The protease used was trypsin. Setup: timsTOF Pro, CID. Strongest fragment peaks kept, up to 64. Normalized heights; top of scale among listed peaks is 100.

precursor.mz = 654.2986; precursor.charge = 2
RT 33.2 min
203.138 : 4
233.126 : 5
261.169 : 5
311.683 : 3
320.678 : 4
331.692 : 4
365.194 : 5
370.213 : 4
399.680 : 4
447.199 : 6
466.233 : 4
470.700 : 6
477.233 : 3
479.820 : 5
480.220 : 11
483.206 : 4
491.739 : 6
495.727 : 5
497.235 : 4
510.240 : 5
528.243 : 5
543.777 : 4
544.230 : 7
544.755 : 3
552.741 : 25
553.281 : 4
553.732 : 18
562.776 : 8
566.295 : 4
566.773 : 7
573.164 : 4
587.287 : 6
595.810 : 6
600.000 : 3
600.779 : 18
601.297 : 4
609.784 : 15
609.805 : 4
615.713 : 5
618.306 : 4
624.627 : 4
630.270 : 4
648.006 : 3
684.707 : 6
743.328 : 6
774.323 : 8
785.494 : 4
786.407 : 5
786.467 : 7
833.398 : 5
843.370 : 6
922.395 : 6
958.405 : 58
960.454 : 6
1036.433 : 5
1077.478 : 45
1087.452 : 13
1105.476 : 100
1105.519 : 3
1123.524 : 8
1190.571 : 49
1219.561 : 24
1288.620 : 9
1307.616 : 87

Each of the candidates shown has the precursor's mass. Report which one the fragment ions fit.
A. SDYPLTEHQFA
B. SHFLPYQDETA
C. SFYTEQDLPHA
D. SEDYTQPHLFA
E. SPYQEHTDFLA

E: SPYQEHTDFLA. How many b and y ions does each candidate match? 2 for A, 1 for B, 1 for C, 2 for D and 6 for E.

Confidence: firm
Peaks accounted for: 566.295 [y5] | 960.454 [y8] | 1123.524 [y9] | 843.370 [b7] | 958.405 [b8] | 1105.476 [b9] | 609.784 [b10^2] | 1105.519 [y9-H2O] | 470.700 [b8-H2O^2] | 544.230 [b9-H2O^2] | 600.779 [b10-H2O^2] | 1077.478 [a9] | 1307.616 [precursor]